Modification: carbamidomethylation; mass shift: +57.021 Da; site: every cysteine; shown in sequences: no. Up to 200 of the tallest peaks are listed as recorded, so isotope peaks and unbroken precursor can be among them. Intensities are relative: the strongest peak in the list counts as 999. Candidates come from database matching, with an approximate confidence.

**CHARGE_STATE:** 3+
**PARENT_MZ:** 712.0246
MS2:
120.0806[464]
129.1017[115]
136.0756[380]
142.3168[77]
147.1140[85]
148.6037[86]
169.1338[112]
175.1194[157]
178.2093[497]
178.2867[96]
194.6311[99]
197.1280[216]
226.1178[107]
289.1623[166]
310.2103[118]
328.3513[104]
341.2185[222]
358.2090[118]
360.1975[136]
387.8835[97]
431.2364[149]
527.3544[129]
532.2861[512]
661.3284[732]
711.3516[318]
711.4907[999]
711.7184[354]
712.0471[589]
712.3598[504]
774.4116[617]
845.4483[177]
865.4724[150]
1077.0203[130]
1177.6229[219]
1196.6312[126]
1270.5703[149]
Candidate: LINVNDPVYCTALETAAGGR, 0.99
Modifications: only the fixed ones
Mass error: -0.2 ppm
Matched intensity: 40%
Backbone bonds with an ion: 10 of 19
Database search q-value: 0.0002
Source protein: Structural maintenance of chromosomes protein (LOC113492451, A0A7E5VBM4)
Protein's organism: Trichoplusia ni
Precursor neutral mass: 2133.052 Da
Residues the ladder does not order: L1-N3, V4-V8, Y9-T11
Peak annotations: 175.12 y1, 289.16 y3, 360.20 y4, 431.24 y5, 532.29 y6, 661.33 y7, 774.41 y8, 845.45 y9, 341.22 b3, 865.47 b8, 169.13 int. PV-CO, 197.13 int. PV, 136.08 imm Y

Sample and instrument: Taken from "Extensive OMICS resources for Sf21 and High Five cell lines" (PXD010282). The study covers Spodoptera frugiperda and Trichoplusia ni. Recorded for this sample: strain: High Five; material: cells; extract: tryptic peptides, high pH reversed-phase prefractionated; method: MaxQuant Andromeda peak list, HCD FTMS. Protein cleavage by trypsin. Peaks come from MaxQuant's processed lists, in which most multiply charged fragments are given as 1+.